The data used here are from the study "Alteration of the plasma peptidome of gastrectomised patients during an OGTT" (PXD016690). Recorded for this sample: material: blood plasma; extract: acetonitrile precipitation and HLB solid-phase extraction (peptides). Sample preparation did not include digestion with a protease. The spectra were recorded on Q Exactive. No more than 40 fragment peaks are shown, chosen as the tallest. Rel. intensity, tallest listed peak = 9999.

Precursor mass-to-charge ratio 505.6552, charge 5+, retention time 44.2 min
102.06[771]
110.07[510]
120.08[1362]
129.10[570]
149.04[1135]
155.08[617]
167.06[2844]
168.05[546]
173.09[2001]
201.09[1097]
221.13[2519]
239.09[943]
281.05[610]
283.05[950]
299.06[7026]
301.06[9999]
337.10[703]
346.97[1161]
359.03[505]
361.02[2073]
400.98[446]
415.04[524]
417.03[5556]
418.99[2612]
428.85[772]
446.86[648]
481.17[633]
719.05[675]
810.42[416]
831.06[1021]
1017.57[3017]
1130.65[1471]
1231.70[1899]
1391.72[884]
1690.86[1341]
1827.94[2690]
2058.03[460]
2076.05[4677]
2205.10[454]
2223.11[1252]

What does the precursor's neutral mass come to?
In daltons, 2523.240, from (m/z − 1.00728) × 5.

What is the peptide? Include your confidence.
AETFTFHADIC[+57.0215]TLSEKERQIK
How sure: 99%

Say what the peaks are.
102.06: immonium E
110.07: immonium H
120.08: immonium F
129.10: y1-H2O
173.09: a2
201.09: b2
810.42: y13²⁺
1017.57: y8
1130.65: y9
1231.70: y10
1391.72: y11
1690.86: y14
1827.94: y15
2058.03: y17-H2O
2076.05: y17
2205.10: y18-H2O
2223.11: y18

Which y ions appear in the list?
y8, y9, y10, y11, y13, y14, y15, y17 and y18.

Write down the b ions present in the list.
b2.

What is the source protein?
Albumin (ALB, P02768), residues 528 to 548.

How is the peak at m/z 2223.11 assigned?
The peak at m/z 2223.11 is the ion y18, which here means the last 18 residues (FTFHADICTLSEKERQIK), charge 1+.